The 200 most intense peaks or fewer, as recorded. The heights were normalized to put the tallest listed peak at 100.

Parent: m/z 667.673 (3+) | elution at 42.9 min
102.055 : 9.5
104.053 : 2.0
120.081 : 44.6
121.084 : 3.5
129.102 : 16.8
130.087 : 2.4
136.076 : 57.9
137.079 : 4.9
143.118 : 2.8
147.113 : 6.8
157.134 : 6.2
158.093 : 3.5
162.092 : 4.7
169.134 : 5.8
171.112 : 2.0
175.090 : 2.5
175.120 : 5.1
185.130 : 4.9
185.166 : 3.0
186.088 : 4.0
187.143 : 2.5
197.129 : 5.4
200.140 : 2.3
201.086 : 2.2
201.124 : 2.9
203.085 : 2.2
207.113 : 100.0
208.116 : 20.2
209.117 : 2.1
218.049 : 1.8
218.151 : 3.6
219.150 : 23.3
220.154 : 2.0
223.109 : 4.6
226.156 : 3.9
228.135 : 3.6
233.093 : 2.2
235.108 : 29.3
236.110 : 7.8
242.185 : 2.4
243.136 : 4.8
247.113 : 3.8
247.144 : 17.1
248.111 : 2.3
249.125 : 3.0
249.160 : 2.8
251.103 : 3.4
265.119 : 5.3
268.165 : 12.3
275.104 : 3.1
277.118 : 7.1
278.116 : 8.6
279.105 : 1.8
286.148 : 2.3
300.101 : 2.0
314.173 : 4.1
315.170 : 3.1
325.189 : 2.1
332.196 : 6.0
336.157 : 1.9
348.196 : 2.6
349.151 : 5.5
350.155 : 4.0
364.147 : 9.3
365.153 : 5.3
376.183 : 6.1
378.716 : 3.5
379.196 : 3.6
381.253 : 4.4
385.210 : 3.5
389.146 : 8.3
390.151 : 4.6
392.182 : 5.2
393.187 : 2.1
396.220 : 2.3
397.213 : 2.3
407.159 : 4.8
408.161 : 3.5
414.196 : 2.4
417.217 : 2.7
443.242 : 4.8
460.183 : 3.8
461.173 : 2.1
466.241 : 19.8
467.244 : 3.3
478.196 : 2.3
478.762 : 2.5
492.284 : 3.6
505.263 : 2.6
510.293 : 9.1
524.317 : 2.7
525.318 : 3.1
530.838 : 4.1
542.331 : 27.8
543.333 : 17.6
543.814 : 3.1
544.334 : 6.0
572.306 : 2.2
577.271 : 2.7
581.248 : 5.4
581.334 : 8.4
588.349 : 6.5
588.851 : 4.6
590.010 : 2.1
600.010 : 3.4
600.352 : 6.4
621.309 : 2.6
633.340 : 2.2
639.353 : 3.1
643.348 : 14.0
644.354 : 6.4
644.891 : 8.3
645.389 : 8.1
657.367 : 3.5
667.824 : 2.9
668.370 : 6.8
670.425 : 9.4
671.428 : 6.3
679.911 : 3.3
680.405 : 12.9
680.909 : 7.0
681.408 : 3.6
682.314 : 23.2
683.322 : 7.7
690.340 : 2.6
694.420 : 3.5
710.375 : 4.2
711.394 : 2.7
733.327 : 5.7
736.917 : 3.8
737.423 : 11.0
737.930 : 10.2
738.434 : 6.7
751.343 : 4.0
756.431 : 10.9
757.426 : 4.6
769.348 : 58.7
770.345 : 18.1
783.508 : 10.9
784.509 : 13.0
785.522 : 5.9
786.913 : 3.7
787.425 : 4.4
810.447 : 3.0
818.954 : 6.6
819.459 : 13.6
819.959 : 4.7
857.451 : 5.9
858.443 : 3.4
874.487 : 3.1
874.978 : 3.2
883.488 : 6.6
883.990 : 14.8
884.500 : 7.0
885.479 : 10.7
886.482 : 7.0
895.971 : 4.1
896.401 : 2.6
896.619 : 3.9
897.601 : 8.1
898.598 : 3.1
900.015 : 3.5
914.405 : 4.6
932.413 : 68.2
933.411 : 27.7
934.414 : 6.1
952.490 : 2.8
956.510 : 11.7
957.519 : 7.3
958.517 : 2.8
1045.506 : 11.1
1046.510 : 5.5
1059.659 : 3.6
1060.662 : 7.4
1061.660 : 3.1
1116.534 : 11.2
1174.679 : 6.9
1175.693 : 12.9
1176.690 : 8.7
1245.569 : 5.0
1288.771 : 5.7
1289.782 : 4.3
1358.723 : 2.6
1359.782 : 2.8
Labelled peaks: 175.120 y1, 466.241 y3, 682.314 y5, 769.348 y6, 932.413 y7, 1045.506 y8, 1116.534 y9, 1245.569 y10, 247.144 b2, 376.183 b3, 572.306 b5, 643.348 b6, 756.431 b7, 885.479 b8, 956.510 b9, 158.093 y1-NH3, 286.148 y2-NH3, 751.343 y6-H2O, 914.405 y7-H2O, 219.150 a2, 348.196 a3, 268.165 int(PVA), 314.173 int(ALE), 381.253 int(PVAL), 385.210 int(ALEA), 407.159 int(DYQ), 510.293 int(PVALE), 581.334 int(PVALEA), 102.055 imm. E, 120.081 imm. F, 136.076 imm. Y, 121.084 imm. F 13C, 137.079 imm. Y 13C, 220.154 a2 13C, 467.244 y3 13C, 644.354 b6 13C, 683.322 y5 13C, 770.345 y6 13C, 886.482 b8 13C, 933.411 y7 13C, 934.414 y7 13C2, 957.519 b9 13C, 958.517 b9 13C2, 1046.510 y8 13C
ID: VFEPVALEAIYSTDYQR [99%]
Modifications: none | Intensity explained: 41% | Backbone bonds with an ion: 12 of 16 | Protein: Phosphoglycerate mutase (Celly_2650, F0R9X2) | Order not shown by the fragments: V1-F2, P4-V5, T13-D14, Y15-Q16
Apparently also in the isolation window: SFEYNALDYILKPINAK/3 at m/z 667.03, with 147.113 y1, 218.151 y2, 235.108 b2, 332.196 y3, 542.331 y5, 670.425 y6, 783.508 y7, 1059.659 y9, 1174.679 y10

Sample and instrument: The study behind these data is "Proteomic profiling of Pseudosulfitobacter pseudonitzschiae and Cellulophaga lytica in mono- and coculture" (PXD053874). Species in the dataset: Cellulophaga lytica and Pseudosulfitobacter pseudonitzschiae. Sample details: material: cells from agar colonies; medium: RMAR agar (1.2% agar). The protease here was trypsin. These are HCD spectra acquired on Orbitrap Exploris 480.